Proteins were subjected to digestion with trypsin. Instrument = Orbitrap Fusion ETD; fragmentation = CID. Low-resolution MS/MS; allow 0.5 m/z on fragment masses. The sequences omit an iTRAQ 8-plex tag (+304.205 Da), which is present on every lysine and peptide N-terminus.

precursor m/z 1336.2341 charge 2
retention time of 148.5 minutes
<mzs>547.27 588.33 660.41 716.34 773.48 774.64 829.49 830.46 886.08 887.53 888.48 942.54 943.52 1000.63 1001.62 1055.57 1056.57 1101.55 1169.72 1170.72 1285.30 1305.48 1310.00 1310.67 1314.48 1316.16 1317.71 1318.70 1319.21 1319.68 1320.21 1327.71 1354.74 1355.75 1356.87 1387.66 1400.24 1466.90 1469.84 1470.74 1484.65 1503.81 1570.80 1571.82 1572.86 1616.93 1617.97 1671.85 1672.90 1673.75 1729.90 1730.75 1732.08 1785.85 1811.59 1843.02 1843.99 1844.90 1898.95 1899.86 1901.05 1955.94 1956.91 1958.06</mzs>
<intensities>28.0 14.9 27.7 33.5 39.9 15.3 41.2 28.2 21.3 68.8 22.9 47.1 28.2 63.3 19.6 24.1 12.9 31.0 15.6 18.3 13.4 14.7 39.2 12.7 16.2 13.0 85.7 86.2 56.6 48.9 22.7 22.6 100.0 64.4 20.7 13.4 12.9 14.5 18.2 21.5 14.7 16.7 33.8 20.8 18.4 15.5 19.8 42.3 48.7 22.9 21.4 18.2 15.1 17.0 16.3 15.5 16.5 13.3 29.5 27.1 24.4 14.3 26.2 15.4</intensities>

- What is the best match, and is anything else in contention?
  1. NQILNLTTDNANILLQIDNAR - confident

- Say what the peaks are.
  588.33 is y5 | 716.34 is y6 | 829.49 is y7 | 942.54 is y8 | 1055.57 is y9 | 1169.72 is y10 | 1354.74 is y12 | 1469.84 is y13 | 1570.80 is y14 | 1671.85 is y15 | 1898.95 is y17 | 547.27 is b2 | 660.41 is b3 | 773.48 is b4 | 887.53 is b5 | 1000.63 is b6 | 1101.55 is b7 | 1317.71 is b9 | 1616.93 is b12 | 1729.90 is b13 | 1843.02 is b14 | 774.64 is b4 iso1 | 830.46 is y7 iso1 | 888.48 is b5 iso1 | 943.52 is y8 iso1 | 1001.62 is b6 iso1 | 1056.57 is y9 iso1 | 1318.70 is b9 iso1 | 1355.75 is y12 iso1 | 1571.82 is y14 iso1 | 1672.90 is y15 iso1 | 1730.75 is b13 iso1 | 1843.99 is b14 iso1 | 1899.86 is y17 iso1

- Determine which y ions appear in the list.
  y5, y6, y7, y8, y9, y10, y12, y13, y14, y15 and y17.

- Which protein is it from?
  Keratin, type I cytoskeletal 10 (KRT10, P13645), residues 208 to 228.

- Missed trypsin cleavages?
  Missed sites: 0.